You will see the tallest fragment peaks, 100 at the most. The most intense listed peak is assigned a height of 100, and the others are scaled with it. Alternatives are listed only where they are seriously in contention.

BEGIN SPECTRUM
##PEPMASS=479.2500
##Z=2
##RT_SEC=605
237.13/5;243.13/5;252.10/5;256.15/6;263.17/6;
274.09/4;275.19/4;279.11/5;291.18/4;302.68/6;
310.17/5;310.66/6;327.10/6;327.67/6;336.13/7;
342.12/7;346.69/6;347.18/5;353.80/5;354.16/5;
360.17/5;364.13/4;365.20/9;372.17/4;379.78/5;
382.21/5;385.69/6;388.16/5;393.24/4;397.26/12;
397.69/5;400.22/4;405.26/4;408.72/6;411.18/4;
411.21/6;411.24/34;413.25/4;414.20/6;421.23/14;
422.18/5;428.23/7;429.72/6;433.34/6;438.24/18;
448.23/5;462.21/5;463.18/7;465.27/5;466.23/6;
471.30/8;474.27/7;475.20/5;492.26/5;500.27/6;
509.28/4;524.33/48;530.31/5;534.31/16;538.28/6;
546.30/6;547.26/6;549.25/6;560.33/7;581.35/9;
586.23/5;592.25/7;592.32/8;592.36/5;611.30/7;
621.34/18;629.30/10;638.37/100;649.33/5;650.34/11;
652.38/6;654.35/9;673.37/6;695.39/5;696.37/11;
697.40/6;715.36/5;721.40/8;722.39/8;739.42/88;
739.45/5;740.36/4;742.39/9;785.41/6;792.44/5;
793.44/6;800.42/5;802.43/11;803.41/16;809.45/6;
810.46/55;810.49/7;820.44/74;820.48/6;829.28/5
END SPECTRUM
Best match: M(ox)ATNLHVR, probability 99%
Formula: C39H68N14O12S
Matched intensity: 37%
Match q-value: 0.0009
Order not shown by the fragments: H6-R8
Peak annotations:
393.24 y3-H2O
400.22 internal ATNL
411.24 y3
524.33 y4
547.26 b5
621.34 y5-NH3
638.37 y5
722.39 y6-NH3
739.42 y6
792.44 y7-H2O
793.44 y7-NH3
810.46 y7

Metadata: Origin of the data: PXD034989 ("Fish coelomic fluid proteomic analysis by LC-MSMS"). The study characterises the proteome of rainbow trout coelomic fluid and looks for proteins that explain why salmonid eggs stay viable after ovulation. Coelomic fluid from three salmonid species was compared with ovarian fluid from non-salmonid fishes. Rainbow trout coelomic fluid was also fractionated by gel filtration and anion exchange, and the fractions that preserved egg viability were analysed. Proteins were proteolysed with trypsin. What were the spectra measured on? timsTOF Pro.